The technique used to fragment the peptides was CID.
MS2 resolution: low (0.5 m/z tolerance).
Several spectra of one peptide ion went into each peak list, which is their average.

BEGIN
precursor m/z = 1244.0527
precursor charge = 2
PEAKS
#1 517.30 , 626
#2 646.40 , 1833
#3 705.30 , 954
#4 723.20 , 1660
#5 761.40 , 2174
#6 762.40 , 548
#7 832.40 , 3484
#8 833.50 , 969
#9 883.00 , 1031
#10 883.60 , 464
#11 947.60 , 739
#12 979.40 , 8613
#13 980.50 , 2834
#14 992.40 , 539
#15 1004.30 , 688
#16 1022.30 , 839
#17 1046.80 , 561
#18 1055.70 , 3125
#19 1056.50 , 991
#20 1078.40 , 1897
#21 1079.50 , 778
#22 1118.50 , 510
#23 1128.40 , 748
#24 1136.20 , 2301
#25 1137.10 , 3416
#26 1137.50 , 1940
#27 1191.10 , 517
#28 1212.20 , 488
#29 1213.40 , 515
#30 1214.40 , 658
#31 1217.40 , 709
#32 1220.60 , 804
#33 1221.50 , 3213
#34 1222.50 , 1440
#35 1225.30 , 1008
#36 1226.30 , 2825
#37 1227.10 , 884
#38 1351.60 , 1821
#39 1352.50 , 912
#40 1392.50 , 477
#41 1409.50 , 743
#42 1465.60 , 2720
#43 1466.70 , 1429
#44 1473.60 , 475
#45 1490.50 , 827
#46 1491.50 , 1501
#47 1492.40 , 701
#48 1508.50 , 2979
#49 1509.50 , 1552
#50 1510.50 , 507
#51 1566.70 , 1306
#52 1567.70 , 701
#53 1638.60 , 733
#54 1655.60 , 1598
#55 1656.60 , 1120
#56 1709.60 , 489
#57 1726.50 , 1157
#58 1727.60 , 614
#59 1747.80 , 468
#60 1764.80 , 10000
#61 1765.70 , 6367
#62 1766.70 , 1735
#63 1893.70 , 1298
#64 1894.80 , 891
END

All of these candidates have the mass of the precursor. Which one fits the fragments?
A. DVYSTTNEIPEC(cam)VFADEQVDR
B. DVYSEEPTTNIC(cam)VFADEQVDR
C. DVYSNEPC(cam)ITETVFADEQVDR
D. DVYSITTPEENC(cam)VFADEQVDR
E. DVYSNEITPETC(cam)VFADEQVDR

Answer: B (DVYSEEPTTNIC(cam)VFADEQVDR).

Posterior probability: 99%
Interpreted peaks: y4 = 517.30; y5 = 646.40; b6-H2O = 705.30; b6 = 723.20; y6 = 761.40; y6 isotope = 762.40; y7 = 832.40; y7 isotope = 833.50; y15++ = 883.00; y16++ = 947.60; y8 = 979.40; y8 isotope = 980.50; b9-H2O = 1004.30; b9 = 1022.30; y18++ = 1055.70; y9 = 1078.40; y9 isotope = 1079.50; b10-H2O = 1118.50; b10 = 1136.20; y19++ = 1137.10; y10-H2O = 1220.60; y10-NH3 or a11 = 1221.50; y11 = 1351.60; y11 isotope = 1352.50; b12-NH3 = 1392.50; b12 = 1409.50; y12 = 1465.60; y12 isotope = 1466.70; b13-H2O = 1490.50; b13-NH3 = 1491.50; b13-NH3 isotope = 1492.40; b13 = 1508.50; b13 isotope = 1509.50; y13 = 1566.70; y13 isotope = 1567.70; b14-NH3 = 1638.60; b14 = 1655.60; b14 isotope = 1656.60; b15-NH3 = 1709.60; b15 = 1726.50; b15 isotope = 1727.60; y15-NH3 = 1747.80; y15 = 1764.80; y15 isotope = 1765.70; y16 = 1893.70; y16 isotope = 1894.80